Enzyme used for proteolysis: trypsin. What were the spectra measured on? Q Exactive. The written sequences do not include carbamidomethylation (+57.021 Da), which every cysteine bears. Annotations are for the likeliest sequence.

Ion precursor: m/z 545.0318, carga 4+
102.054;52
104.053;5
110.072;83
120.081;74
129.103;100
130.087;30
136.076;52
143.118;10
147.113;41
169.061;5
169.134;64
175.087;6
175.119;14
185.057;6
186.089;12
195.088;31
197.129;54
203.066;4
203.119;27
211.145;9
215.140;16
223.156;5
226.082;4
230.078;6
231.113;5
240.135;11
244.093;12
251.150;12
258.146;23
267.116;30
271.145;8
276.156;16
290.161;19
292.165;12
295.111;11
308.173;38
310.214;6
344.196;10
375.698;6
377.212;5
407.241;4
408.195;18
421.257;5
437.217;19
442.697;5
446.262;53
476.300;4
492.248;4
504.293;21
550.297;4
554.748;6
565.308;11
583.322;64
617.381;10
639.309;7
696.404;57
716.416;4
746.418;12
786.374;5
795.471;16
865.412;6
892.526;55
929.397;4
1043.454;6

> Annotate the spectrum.
y_1 147.113
y_2 276.156
y_4 446.262
y_5 583.322
y_5++ 292.165
y_6 696.404
y_7 795.471
y_8 892.526
b_2 295.111
b_3 408.195
b_8 1043.454
y_1-H2O 129.103
y_1-NH3 130.087
y_2-H2O 258.146
y_5-H2O 565.308
b_2-CH4SO 231.113
b_3-CH4SO 344.196
b_7-CH4SO 865.412
a_2 267.116
int. PV-CO 169.134
int. HG 195.088
int. PV 197.129
int. LP 211.145
int. IH-CO 223.156
int. NE-H2O 226.082
int. DN 230.078
int. NE 244.093
int. IH 251.150
int. IHG 308.173
int. LPV 310.214
int. VIHG 407.241
int. IHGI 421.257
int. HGIE 437.217
int. PVIHG 504.293
int. PVIHGI 617.381
imm(E) 102.054
imm(M) 104.053
imm(H) 110.072
imm(F) 120.081
imm(Y) 136.076

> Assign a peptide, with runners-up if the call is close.
M[Oxidation]FLKYDDNELPVIHGIEK
Estimated confidence: 99%
Alternative assignments: none